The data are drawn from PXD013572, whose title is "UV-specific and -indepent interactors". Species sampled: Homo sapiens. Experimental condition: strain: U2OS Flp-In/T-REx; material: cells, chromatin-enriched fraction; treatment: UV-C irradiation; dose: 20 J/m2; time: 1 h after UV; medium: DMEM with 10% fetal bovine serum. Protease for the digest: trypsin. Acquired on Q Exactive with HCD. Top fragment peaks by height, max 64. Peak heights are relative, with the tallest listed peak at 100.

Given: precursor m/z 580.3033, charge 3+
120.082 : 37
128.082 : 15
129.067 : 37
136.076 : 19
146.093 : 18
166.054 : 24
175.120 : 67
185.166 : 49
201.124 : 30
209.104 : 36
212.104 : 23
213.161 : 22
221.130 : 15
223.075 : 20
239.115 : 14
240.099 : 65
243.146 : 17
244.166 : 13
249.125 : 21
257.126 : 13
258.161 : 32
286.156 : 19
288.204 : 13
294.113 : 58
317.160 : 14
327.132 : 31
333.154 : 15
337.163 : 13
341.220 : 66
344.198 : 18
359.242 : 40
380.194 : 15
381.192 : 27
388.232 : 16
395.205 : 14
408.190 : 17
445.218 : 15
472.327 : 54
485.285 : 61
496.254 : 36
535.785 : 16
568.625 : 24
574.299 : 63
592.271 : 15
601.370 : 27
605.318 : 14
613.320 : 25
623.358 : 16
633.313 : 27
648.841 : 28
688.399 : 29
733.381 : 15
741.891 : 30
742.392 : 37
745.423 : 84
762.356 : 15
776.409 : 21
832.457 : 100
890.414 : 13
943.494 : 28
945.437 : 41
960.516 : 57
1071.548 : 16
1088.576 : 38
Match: QQSVAHQQSGSELALR (0.99)
Modifications: none | Molecular formula: C71H119N25O26 | Monoisotopic mass: 1737.8758 Da | Backbone bonds with an ion: 13 of 15 | Precursor neutral mass: 1737.888 Da
Fragment ions:
120.082 : 37 "?"
128.082 : 15 "?"
129.067 : 37 "?"
136.076 : 19 "?"
146.093 : 18 "?"
166.054 : 24 "?"
175.120 : 67 "y1"
185.166 : 49 "?"
201.124 : 30 "?"
209.104 : 36 "int. AH"
212.104 : 23 "?"
213.161 : 22 "?"
221.130 : 15 "?"
223.075 : 20 "?"
239.115 : 14 "b2-H2O"
240.099 : 65 "b2-NH3"
243.146 : 17 "?"
244.166 : 13 "?"
249.125 : 21 "?"
257.126 : 13 "b2"
258.161 : 32 "?"
286.156 : 19 "?"
288.204 : 13 "y2"
294.113 : 58 "?"
317.160 : 14 "b6-H2O^2"
327.132 : 31 "b3-NH3"
333.154 : 15 "?"
337.163 : 13 "int. AHQ"
341.220 : 66 "?"
344.198 : 18 "?"
359.242 : 40 "y3"
380.194 : 15 "?"
381.192 : 27 "b7-H2O^2"
388.232 : 16 "?"
395.205 : 14 "int. SVAH"
408.190 : 17 "?"
445.218 : 15 "b8-H2O^2"
472.327 : 54 "y4"
485.285 : 61 "?"
496.254 : 36 "b5-H2O"
535.785 : 16 "y10-H2O^2"
568.625 : 24 "?"
574.299 : 63 "precursor-H2O^3"
592.271 : 15 "?"
601.370 : 27 "y5"
605.318 : 14 "?"
613.320 : 25 "y11^2"
623.358 : 16 "?"
633.313 : 27 "b6-H2O"
648.841 : 28 "y12^2"
688.399 : 29 "y6"
733.381 : 15 "y14-NH3^2"
741.891 : 30 "y14^2"
742.392 : 37 "y14^2+i"
745.423 : 84 "y7"
762.356 : 15 "b7-NH3"
776.409 : 21 "?"
832.457 : 100 "y8"
890.414 : 13 "b8-NH3"
943.494 : 28 "y9-NH3"
945.437 : 41 "?"
960.516 : 57 "y9"
1071.548 : 16 "y10-NH3"
1088.576 : 38 "y10"